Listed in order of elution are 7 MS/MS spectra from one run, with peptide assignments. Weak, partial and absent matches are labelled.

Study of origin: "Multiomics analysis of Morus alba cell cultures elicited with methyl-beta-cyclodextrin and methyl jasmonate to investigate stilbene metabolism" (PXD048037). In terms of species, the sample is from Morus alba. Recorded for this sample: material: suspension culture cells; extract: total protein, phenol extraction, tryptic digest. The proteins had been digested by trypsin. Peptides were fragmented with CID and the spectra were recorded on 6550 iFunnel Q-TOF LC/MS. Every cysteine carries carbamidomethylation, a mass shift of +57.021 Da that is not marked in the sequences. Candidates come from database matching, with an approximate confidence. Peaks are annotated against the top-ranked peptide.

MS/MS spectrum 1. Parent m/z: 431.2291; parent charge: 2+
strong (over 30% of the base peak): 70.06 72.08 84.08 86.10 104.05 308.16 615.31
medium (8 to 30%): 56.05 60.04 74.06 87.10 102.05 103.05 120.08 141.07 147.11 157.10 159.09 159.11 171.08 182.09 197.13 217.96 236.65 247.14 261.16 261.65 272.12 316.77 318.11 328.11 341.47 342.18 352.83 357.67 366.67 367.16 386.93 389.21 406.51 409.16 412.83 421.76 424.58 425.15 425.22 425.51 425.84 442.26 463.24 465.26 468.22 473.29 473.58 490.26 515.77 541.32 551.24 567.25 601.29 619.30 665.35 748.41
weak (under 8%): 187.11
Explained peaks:
615.31,y5
308.16,y5^2+
247.14,b2 +FV
328.11,internal-PDD
70.06,P immonium
72.08,V immonium
86.10,L/I immonium
120.08,F immonium
What it could be:
#1 FVPDDLR - unlikely, 30%

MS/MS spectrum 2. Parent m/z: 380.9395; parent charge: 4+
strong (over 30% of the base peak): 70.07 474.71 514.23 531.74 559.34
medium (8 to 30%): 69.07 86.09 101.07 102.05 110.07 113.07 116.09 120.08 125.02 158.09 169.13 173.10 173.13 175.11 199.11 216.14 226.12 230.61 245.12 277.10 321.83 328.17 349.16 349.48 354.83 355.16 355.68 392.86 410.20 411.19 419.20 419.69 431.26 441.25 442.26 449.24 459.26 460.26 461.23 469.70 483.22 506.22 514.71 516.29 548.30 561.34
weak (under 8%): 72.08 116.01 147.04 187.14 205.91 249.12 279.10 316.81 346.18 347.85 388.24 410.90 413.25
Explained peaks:
175.11,y1 +R
449.24,y3 +HH
548.30,y4 +V
419.20,y6^2+ +EC
483.22,y7^2+ +Q
531.74,y8^2+ +P
354.83,y8^3+
245.12,b2 +FP
346.18,b3 +T
459.26,b4 +I
158.09,y1-NH3
474.71,y7-NH3^2+
328.17,b3-H2O
441.25,b4-H2O
431.26,a4
70.07,P immonium
72.08,V immonium
86.09,L/I immonium
101.07,Q immonium
110.07,H immonium
120.08,F immonium
What it could be:
#1 FPTIPQECVHHR - confident, 99%
Precursor error: -4.3 ppm
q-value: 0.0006
Order taken from the database: F1-P2, E7-C8

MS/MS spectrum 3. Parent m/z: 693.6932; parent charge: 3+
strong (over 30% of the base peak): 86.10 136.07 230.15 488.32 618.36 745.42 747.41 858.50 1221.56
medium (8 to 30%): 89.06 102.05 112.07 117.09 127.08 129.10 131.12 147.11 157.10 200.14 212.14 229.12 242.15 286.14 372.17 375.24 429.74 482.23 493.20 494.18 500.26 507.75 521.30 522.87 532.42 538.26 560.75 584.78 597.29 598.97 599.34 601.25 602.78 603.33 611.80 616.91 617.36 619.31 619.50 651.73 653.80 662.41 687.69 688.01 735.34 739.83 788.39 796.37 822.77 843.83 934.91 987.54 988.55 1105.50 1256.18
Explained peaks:
375.24,y3 +TVR
488.32,y4 +L
617.36,y5 +E
745.42,y6 +Q
858.50,y7 +I
987.54,y8 +E
230.15,b2 +TK
747.41,b7
1221.56,b11
796.37,b14^2+ +IQE
599.34,y5-H2O
212.14,b2-H2O
602.78,b11-NH3^2+
687.69,parent-H2O^3+
688.01,parent-NH3^3+
242.15,internal-IQ
619.31,internal-PSVSFT
86.10,L/I immonium
988.55,y8 isotope
What it could be:
#1 TKPSVSFTDEEIQELTVR - probable, 90%
Precursor error: +2.2 ppm
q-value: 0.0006
Order taken from the database: T1-K2, P3-F7, T8-E10, T16-R18

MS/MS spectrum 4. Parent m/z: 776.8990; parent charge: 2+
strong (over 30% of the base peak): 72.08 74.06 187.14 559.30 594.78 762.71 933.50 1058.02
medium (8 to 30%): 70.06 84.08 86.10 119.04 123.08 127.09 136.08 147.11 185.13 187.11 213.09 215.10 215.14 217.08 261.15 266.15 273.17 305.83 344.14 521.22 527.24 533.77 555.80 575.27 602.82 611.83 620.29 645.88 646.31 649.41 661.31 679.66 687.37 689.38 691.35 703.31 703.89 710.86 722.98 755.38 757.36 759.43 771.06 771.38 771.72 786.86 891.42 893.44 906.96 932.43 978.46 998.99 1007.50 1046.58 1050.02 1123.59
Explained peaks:
147.11,y1 +K
559.30,y5
687.37,y6 +Q
933.50,y8 +VF
1046.58,y9 +I
215.10,b2 +VD
344.14,b3 +E
620.29,b5 +YI
521.22,internal-DEYI
70.06,P immonium
72.08,V immonium
86.10,L/I immonium
136.08,Y immonium
What it could be:
#1 VDEYIVFQPLDSK - confident, 99%
Precursor error: +0.9 ppm
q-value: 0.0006
Order taken from the database: V1-D2, V6-F7, P9-S12

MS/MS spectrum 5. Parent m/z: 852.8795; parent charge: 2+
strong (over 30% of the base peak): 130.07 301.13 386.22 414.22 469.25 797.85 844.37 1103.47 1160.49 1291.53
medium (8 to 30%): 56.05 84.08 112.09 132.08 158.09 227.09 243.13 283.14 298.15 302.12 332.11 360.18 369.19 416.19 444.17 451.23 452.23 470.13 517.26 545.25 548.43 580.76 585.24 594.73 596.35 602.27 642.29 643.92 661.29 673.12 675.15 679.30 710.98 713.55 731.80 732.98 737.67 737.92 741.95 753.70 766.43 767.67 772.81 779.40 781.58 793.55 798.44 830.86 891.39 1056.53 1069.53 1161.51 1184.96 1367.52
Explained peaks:
451.23,y3 +FER
891.39,y6 +YNY
1103.47,y8 +PD
1160.49,y9 +G
580.76,y9^2+
1291.53,y10 +M
301.13,b3 +WGG
414.22,b4 +L
545.25,b5 +M
602.27,b6 +G
386.22,a4
517.26,a5
844.37,parent-NH3^2+
What it could be:
#1 WGGLMGPDYNYFER - probable, 90%
Precursor error: +2.5 ppm
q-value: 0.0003
Order taken from the database: W1-G3, P7-D8, Y9-Y11, F12-R14

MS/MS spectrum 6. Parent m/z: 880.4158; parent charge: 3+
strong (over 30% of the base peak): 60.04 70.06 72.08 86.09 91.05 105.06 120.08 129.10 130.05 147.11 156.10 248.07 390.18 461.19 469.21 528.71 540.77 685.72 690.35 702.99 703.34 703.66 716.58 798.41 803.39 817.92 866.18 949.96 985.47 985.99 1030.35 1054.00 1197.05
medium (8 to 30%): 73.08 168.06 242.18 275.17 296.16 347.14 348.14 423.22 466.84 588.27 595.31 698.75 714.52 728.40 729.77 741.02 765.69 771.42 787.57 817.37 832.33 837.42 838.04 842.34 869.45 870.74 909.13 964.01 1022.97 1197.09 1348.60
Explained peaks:
595.31,y4
837.42,y6 +EL
540.77,y8^2+ +KD
690.35,y11^2+ +GEL
949.96,y16^2+
985.47,y17^2+ +A
1054.00,y18^2+ +H
248.07,b2 +SC
347.14,b3 +V
1022.97,b18^2+
528.71,b9-H2O^2+
423.22,internal-VWH
60.04,S immonium
72.08,V immonium
86.09,L/I immonium
120.08,F immonium
What it could be:
#1 SCVWHAADFADGELKDELFCIR - probable, 90%
Precursor error: +11.8 ppm
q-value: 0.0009
Order taken from the database: S1-C2, A7-D11, G12-L14, K15-D16, E17-L18, F19-R22

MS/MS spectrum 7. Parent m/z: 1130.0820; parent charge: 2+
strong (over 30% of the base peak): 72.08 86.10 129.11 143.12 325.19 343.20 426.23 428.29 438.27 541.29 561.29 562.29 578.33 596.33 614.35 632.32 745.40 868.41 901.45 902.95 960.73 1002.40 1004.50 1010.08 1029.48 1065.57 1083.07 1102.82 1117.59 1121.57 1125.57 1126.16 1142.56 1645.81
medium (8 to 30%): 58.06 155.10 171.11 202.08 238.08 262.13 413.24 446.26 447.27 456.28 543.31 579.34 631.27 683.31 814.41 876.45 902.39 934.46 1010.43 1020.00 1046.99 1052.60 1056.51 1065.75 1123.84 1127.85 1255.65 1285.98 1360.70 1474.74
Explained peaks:
446.26,y4
561.29,y5 +D
632.32,y6 +A
745.40,y7 +I
876.45,y8 +M
1004.50,y10 +GA
1117.59,y11 +I
1474.74,y14 +DEL
1645.81,y16 +GN
171.11,b2 +AV
343.20,b4 +AT
456.28,b5 +I
543.31,b6 +S
614.35,b7 +A
1029.48,b11
1142.56,b12 +L
1255.65,b13 +I
814.41,y16-H2O^2+
325.19,b4-H2O
438.27,b5-H2O
143.12,a2
1121.57,parent-NH3^2+
413.24,internal-ELIG
72.08,V immonium
86.10,L/I immonium
What it could be:
#1 AVATISAGNDELIGAMIADAIDK - confident, 99%
Precursor error: +1.3 ppm
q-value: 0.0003
Order taken from the database: A1-V2, A3-T4, G8-N9, D10-E11, G14-A15, A20-K23